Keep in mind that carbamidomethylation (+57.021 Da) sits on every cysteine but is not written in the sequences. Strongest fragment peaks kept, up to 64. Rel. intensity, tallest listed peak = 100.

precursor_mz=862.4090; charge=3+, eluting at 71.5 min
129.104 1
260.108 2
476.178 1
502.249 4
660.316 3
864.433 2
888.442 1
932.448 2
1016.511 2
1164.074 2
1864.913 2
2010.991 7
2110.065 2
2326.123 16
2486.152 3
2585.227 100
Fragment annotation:
y4: 502.249
y6 +SA: 660.316
y8 +ID: 888.442
y9 +K: 1016.511
y17^2: 932.448
y18 +F: 2010.991
y19 +V: 2110.065
y21 +SE: 2326.123
y22 +C: 2486.152
b2 +VC: 260.108
b4 +SE: 476.178
y1-H2O: 129.104
precursor: 2585.227
Candidate sequences:
1. VCSEVFGSARVDFDKIDSAPEEK, probability 0.90
Calculated mass: 2584.2115 Da; Explained intensity: 96%; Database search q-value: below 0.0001; Observed mass: 2584.205 Da

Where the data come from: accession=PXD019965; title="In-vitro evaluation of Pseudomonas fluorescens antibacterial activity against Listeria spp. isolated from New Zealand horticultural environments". Sampled organism(s): Pseudomonas fluorescens. Pseudomonas fluorescens isolates from an apple packhouse that inhibit Listeria on solid media were profiled by whole-cell lysate proteomics to compare secretion system proteins, especially the type VI secretion system, among strains. Four strains were analysed. Sample conditions: material: cells; medium: BHI broth; time: 24 h growth; extract: whole-cell lysate, tryptic digest. The protein sample was treated with trypsin for digestion. Instrument used: TripleTOF 6600.